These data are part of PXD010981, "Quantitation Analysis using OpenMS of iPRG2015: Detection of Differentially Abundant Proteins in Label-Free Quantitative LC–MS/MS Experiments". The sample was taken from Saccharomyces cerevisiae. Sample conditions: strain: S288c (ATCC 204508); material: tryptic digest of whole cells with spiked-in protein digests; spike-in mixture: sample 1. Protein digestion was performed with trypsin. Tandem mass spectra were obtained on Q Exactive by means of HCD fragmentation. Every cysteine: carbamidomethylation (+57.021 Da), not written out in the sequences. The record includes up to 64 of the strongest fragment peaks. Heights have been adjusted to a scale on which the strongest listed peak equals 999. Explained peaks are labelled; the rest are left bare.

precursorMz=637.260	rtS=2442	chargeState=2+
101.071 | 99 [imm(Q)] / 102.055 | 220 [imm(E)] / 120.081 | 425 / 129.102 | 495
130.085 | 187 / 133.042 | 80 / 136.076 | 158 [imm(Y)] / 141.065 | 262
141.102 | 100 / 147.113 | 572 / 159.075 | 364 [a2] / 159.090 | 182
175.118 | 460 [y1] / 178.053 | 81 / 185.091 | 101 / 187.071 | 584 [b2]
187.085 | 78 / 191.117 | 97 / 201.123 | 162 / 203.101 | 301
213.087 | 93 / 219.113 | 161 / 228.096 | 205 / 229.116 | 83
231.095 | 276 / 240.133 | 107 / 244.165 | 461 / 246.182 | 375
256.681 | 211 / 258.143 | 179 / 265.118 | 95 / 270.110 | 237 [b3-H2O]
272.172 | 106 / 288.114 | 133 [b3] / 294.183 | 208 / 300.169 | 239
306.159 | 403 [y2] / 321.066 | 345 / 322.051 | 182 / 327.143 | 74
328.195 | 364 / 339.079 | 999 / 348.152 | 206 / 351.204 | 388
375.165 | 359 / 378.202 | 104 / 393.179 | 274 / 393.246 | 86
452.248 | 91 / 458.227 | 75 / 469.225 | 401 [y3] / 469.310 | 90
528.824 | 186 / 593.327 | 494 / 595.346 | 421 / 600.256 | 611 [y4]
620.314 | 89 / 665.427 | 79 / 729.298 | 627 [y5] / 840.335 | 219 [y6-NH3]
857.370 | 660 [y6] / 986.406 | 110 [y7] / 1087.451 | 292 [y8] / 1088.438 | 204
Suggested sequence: GETEQEMYMR
ID confidence: 99%
Modified residues: none
Bond coverage: 8 of 9
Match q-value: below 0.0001
From protein: Transcription factor tau 55 kDa subunit (TFC7, Q12415)
Protein positions: 133-142
Protein's organism: Saccharomyces cerevisiae
Order taken from the database: G1-E2